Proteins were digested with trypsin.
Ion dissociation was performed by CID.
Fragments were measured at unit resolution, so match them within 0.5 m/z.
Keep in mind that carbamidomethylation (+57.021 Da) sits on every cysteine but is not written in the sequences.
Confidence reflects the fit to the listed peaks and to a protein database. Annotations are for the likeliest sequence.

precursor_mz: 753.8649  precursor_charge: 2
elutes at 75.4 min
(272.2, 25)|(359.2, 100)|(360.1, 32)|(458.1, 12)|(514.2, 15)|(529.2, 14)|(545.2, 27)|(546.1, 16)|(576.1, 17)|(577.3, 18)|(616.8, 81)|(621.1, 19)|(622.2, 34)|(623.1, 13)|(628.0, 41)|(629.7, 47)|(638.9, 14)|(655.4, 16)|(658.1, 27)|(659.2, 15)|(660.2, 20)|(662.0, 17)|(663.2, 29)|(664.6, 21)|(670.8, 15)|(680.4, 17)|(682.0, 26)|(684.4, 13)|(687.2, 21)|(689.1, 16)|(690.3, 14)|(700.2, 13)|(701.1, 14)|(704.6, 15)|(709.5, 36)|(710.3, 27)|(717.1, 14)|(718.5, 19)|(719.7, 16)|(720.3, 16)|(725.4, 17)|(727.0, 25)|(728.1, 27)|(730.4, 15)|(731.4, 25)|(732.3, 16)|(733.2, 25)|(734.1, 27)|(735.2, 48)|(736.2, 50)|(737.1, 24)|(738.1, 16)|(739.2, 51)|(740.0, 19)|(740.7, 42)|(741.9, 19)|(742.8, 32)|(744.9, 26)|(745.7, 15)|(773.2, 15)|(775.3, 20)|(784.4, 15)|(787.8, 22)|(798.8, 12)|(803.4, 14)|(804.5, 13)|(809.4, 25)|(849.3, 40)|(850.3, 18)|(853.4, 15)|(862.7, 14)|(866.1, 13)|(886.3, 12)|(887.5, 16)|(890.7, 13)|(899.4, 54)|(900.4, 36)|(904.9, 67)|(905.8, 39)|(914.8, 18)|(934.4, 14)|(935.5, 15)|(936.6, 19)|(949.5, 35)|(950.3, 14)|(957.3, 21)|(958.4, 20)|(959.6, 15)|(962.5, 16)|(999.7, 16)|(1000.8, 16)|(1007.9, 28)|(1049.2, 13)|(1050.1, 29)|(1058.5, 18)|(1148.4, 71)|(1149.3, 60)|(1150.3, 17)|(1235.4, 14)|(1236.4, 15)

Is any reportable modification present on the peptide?
No, none to report.

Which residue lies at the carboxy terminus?
R (arginine).

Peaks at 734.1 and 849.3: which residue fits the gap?
gap=115.2; residue=aspartate (D); residue mass=115.0

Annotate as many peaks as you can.
272.2 y2 +PR, 359.2 y3 +S, 458.1 y4 +V, 529.2 y5 +A, 773.2 y7 +DE, 886.3 y8 +L, 957.3 y9 +A, 629.7 y11(2+) +WD, 621.1 b5, 734.1 b6 +L, 849.3 b7 +D, 1148.4 b10 +EAV, 1235.4 b11 +S, 744.9 precursor-18(2+), 360.1 y3 13C, 850.3 b7 13C, 1149.3 b10 13C

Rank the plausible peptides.
TFWDALDEAVSPR (prob. 99%)

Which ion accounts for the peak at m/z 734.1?
The peak at m/z 734.1 is b6: the first 6 residues (TFWDAL), charge 1+.

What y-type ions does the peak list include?
y2, y3, y4, y5, y7, y8, y9 and y11.